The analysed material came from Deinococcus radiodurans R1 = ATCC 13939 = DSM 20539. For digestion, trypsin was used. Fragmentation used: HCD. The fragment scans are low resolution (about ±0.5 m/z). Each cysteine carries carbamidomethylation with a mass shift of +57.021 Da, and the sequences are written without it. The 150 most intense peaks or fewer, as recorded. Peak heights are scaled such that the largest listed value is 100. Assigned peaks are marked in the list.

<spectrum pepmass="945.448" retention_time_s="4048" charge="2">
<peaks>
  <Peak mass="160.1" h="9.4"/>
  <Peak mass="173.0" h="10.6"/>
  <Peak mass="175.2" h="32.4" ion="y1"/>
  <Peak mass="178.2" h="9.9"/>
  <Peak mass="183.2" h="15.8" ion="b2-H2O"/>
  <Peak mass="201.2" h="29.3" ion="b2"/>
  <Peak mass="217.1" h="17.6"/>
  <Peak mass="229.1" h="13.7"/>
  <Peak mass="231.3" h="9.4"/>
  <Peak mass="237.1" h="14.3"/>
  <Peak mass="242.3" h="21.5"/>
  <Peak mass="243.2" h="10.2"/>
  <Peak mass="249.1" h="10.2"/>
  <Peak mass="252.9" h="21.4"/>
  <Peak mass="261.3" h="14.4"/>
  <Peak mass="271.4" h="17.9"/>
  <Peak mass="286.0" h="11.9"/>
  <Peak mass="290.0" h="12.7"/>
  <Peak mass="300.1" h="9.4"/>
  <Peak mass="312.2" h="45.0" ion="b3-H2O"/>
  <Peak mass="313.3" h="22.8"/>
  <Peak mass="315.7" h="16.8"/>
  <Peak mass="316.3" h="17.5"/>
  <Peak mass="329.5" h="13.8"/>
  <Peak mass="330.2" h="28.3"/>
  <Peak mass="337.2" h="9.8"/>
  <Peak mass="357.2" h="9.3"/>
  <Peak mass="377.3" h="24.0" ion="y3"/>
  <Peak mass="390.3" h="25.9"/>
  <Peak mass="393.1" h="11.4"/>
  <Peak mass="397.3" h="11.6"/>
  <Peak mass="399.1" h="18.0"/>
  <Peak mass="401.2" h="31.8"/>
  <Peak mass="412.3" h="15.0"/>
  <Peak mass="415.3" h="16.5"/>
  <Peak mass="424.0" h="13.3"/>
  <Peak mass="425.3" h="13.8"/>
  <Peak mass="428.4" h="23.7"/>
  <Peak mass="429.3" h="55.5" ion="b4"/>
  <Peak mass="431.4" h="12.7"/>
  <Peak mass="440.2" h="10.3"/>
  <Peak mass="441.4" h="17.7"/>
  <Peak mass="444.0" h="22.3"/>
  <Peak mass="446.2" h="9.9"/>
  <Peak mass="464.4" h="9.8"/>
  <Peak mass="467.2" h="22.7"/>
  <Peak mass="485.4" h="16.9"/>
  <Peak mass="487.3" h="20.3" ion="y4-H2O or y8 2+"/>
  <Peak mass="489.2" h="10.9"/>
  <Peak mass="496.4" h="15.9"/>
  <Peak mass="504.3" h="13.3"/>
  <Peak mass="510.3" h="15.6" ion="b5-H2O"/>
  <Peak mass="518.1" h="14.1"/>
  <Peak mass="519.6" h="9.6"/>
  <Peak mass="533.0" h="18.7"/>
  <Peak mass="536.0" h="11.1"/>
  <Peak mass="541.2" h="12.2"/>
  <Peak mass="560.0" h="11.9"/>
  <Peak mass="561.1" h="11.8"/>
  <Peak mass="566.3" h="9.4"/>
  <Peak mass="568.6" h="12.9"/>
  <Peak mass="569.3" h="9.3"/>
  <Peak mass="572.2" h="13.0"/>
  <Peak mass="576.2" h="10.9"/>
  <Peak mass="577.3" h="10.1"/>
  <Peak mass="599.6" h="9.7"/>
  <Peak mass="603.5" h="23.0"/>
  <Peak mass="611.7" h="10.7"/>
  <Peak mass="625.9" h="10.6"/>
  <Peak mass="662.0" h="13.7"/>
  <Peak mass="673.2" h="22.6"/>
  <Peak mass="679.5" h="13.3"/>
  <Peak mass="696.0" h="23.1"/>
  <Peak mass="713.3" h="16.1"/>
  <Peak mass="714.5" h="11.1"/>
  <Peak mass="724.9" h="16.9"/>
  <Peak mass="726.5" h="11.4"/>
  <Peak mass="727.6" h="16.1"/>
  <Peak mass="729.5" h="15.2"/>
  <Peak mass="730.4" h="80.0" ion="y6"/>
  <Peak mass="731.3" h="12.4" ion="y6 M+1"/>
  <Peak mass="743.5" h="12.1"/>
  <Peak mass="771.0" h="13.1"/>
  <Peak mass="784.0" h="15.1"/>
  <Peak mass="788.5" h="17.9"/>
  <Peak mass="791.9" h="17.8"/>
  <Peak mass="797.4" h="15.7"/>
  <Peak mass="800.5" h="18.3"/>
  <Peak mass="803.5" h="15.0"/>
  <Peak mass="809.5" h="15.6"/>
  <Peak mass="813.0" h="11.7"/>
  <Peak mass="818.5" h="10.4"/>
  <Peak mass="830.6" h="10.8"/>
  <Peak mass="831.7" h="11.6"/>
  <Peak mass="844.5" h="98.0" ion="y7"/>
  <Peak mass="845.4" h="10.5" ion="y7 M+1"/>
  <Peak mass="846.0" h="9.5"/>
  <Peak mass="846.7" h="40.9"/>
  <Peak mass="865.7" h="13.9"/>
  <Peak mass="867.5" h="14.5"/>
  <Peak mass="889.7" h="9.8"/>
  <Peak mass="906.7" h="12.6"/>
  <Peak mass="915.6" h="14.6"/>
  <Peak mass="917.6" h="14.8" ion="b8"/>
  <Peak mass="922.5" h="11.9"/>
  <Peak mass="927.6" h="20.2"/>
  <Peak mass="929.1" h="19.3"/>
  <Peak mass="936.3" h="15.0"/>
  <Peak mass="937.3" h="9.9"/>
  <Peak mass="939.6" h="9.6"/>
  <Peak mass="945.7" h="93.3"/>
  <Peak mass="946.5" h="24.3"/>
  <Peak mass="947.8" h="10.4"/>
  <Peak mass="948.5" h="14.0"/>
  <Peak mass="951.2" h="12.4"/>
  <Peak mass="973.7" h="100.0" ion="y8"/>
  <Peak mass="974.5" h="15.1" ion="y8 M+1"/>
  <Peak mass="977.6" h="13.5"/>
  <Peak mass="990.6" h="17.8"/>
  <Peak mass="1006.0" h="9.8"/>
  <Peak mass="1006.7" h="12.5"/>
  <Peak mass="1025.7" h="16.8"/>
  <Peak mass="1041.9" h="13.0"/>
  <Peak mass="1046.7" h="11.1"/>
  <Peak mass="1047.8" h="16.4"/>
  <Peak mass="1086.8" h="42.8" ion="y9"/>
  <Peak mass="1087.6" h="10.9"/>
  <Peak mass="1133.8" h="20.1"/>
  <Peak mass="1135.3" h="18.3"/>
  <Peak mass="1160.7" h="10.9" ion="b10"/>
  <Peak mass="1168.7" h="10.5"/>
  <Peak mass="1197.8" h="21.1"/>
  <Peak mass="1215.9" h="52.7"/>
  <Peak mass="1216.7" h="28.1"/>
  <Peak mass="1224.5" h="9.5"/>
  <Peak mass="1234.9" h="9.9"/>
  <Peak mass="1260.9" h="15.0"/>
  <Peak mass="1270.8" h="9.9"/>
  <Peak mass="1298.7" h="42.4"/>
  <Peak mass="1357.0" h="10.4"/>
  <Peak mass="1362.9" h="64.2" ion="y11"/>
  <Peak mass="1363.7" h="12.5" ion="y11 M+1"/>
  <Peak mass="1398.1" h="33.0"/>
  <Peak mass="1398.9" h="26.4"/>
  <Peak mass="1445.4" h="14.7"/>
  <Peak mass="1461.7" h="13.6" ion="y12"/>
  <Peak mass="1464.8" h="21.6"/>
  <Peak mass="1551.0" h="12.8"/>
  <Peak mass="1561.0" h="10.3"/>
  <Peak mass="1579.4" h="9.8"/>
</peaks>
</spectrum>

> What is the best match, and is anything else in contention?
LSEVVM[Oxidation]ELENPQQSDR, 99%

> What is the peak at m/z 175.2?
m/z 175.2 is due to y1, that is, the last residue (R), charge 1+.

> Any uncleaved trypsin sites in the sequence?
No missed cleavages.

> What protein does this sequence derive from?
Uncharacterized protein (DR_A0141, Q9RZ12), residues 6 to 21.